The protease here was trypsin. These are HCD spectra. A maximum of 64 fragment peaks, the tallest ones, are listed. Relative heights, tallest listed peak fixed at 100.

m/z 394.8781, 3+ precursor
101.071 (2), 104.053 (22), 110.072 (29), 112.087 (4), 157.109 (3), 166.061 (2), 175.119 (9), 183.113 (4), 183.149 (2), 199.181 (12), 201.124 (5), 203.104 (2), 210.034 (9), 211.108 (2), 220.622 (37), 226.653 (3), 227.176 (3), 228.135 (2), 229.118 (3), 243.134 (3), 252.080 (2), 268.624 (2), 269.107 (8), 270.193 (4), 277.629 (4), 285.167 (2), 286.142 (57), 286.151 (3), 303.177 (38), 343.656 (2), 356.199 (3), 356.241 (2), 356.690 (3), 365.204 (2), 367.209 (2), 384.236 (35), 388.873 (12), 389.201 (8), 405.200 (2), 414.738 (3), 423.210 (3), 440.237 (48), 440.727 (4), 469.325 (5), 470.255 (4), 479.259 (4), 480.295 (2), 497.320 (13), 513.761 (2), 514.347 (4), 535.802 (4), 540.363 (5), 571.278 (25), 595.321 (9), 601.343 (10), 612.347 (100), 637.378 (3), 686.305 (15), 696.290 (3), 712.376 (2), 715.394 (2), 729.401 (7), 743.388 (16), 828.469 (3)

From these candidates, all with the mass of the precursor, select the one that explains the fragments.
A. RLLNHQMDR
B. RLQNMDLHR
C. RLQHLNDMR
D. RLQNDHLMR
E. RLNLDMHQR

The answer is E. The b and y ions that match come to 6 for A, 3 for B, 3 for C, 3 for D and 15 for E.

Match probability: 0.99
Peak annotations:
* 101.07 = immonium Q
* 104.05 = immonium M
* 110.07 = immonium H
* 112.09 = immonium R-NH3
* 157.11 = y1-H2O
* 175.12 = y1
* 201.12 = internal LD-CO
* 220.62 = y3 2+
* 228.14 = internal LN
* 229.12 = internal LD
* 269.11 = internal MH
* 270.19 = b2
* 277.63 = y4-NH3 2+
* 285.17 = y2-H2O
* 286.14 = y4 2+
* 286.15 = y2-NH3
* 303.18 = y2
* 343.66 = y5 2+
* 356.24 = a3
* 367.21 = b3-NH3
* 384.24 = b3
* 388.87 = precursor-H2O 3+
* 389.20 = precursor-NH3 3+
* 423.21 = y3-NH3
* 440.24 = y3
* 440.73 = b7 2+
* 469.33 = a4
* 480.30 = b4-NH3
* 497.32 = b4
* 513.76 = y8 2+
* 571.28 = y4
* 595.32 = b5-NH3
* 612.35 = b5
* 686.31 = y5
* 715.39 = a6
* 743.39 = b6